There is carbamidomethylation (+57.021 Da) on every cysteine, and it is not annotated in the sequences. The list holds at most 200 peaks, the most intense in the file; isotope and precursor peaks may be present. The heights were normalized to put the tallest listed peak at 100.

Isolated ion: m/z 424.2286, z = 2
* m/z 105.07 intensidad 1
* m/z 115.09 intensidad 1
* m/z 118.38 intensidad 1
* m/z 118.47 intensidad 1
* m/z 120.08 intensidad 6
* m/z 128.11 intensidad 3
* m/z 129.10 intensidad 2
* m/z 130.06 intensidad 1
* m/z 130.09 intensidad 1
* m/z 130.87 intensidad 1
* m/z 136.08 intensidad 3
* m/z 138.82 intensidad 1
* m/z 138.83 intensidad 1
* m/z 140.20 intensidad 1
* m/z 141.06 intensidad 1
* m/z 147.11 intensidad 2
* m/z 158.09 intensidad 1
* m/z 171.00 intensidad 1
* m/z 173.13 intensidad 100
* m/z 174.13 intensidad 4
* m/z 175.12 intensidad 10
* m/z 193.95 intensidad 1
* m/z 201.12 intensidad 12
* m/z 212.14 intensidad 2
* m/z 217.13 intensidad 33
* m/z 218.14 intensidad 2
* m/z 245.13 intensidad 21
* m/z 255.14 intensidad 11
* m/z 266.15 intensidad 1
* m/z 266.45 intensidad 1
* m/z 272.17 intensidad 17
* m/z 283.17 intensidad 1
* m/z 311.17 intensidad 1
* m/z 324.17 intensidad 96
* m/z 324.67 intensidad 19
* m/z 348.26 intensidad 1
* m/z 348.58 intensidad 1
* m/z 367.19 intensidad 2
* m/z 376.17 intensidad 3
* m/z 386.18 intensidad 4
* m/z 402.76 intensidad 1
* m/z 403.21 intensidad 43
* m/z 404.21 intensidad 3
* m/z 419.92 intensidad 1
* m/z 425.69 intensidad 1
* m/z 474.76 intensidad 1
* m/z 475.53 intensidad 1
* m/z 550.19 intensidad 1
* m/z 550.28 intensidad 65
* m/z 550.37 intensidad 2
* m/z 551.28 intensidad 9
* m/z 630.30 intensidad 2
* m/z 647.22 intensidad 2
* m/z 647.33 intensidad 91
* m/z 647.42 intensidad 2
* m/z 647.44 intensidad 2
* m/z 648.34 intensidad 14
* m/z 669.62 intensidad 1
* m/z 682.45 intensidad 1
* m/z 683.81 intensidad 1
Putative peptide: SIPFMPR, probability 99%
Modified residues: none
Theoretical neutral mass: 846.4422 Da
Matched intensity: 92%
Bonds covered: 5 of 6
Precursor neutral mass: 846.443 Da
Order taken from the database: S1-I2
Assigned peaks: 120.08 is imm. F; 158.09 is y1-NH3; 173.13 is a2; 174.13 is a2 iso1; 175.12 is y1; 201.12 is b2; 217.13 is internal PF-CO; 218.14 is internal PF-CO iso1; 245.13 is internal PF; 255.14 is y2-NH3; 272.17 is y2; 324.17 is y5 2+; 324.67 is y5 2+ iso1; 376.17 is internal PFM; 386.18 is y3-NH3; 403.21 is y3; 404.21 is y3 iso1; 550.28 is y4; 551.28 is y4 iso1; 630.30 is y5-NH3; 647.33 is y5; 648.34 is y5 iso1

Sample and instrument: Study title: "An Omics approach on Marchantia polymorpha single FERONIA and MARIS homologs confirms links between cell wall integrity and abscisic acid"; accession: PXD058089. The sample comes from Marchantia polymorpha. Sample conditions: run type: fraction series; material: thallus with rhizoids; pooled conditions: Tak-1, Tak-2, Mpfer-1, Mpmri-1; extract: strong cation exchange fractionation; fraction: SCX fraction 8. The peptides result from digestion with trypsin. Fragmentation by HCD; spectra measured on Q Exactive Plus.